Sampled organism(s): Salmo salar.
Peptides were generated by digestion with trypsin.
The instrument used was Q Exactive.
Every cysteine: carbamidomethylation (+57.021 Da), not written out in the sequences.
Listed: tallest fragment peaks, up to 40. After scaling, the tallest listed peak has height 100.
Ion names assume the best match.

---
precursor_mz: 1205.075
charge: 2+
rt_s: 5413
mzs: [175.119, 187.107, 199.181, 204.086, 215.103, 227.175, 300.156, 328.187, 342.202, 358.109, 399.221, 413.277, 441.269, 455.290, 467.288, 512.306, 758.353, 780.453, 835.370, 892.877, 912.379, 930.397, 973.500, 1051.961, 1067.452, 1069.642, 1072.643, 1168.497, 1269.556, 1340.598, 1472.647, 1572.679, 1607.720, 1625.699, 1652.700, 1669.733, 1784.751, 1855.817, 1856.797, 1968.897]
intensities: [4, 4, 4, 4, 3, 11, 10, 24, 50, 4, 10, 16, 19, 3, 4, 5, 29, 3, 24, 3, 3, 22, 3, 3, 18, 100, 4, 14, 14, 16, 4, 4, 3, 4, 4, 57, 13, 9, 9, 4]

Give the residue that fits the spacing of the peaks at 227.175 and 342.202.
The observed gap, 115.027, agrees with the residue mass of aspartate (D), 115.027.

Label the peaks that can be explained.
175.119 [y1+], 758.353 [y6+], 930.397 [y8+], 1067.452 [y9+], 1168.497 [y10+], 1269.556 [y11+], 1340.598 [y12+], 1572.679 [y14+], 1669.733 [y15+], 835.370 [y15++], 1784.751 [y16+], 892.877 [y16++], 1855.817 [y17+], 1968.897 [y18+], 227.175 [b2+], 342.202 [b3+], 441.269 [b4+], 912.379 [y8-H2O+], 1652.700 [y15-NH3+], 199.181 [a2+], 413.277 [a4+], 187.107 [internal DV-CO], 215.103 [internal DV], 300.156 [internal LAD], 328.187 [internal LDV], 399.221 [internal DVLA]

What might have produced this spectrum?
ILDVLADPTMATTHGDYTTMSR
P(correct): 99%

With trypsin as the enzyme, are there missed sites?
Missed sites: 0.